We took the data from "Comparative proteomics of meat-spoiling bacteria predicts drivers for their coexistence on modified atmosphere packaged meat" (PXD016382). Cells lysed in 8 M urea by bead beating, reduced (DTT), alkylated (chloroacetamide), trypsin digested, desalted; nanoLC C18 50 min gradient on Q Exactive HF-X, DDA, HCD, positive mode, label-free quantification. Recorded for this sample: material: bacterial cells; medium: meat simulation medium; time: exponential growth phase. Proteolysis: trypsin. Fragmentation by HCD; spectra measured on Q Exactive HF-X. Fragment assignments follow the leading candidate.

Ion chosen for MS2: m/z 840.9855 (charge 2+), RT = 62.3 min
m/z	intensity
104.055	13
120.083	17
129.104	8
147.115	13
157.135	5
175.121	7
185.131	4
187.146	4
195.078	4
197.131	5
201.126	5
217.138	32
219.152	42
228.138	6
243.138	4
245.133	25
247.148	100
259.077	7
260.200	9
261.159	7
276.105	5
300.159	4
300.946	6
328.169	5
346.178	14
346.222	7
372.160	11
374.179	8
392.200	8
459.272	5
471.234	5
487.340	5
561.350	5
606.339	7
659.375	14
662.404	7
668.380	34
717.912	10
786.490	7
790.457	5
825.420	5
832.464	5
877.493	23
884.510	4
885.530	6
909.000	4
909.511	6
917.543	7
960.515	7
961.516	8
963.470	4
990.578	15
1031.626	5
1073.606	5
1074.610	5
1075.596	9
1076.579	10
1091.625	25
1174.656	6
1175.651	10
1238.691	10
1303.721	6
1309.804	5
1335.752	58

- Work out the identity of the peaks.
  Imm-M	104.055
Imm-F	120.083
y1-H2O	129.104
y1	147.115
internal VP	197.131
internal LS	201.126
internal PF-CO	217.138
a2	219.152
internal PF	245.133
b2	247.148
y2	260.200
internal PFT-H2O	328.169
internal PFT	346.178
y5	561.350
y12-H2O^2	659.375
y6	662.404
y12^2	668.380
y13^2	717.912
y7	790.457
p-NH3^2	832.464
y8	877.493
y9	990.578
y10-NH3	1074.610
y10	1091.625
y11	1238.691
y12	1335.752

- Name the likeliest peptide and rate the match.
  VFVPFTLSQTGMIIK
Certainty: 99%